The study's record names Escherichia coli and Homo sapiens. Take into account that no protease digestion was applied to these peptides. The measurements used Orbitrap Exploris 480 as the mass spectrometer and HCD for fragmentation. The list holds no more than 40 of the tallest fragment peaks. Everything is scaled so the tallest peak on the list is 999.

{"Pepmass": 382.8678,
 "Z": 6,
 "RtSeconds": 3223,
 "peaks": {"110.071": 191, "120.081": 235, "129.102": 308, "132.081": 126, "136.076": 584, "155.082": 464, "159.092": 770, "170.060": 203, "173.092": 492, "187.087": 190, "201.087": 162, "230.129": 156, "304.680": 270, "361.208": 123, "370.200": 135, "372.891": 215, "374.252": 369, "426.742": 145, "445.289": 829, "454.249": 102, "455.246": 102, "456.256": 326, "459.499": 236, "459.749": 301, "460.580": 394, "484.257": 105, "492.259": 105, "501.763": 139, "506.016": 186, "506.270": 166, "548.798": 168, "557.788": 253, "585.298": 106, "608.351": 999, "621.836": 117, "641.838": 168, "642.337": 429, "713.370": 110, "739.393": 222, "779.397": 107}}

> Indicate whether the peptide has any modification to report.
No.

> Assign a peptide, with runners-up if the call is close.
AEAWARLDHKFDLMYAKRA
Assignment confidence: very strong

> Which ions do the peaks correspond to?
- 374.25: y3
- 445.29: y4
- 608.35: y5
- 304.68: y5^2+
- 739.39: y6
- 370.20: y6^2+
- 426.74: y7^2+
- 484.26: y8^2+
- 557.79: y9^2+
- 621.84: y10^2+
- 460.58: y11^3+
- 201.09: b2
- 173.09: a2
- 456.26: int(ARLD)
- 110.07: immonium H
- 120.08: immonium F
- 136.08: immonium Y
- 159.09: immonium W

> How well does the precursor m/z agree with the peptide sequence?
Calculated m/z: 382.8678; error: -0.1 ppm.

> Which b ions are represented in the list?
b2.

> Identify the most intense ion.
m/z 608.351 = y5; the last 5 residues (YAKRA), charge 1+.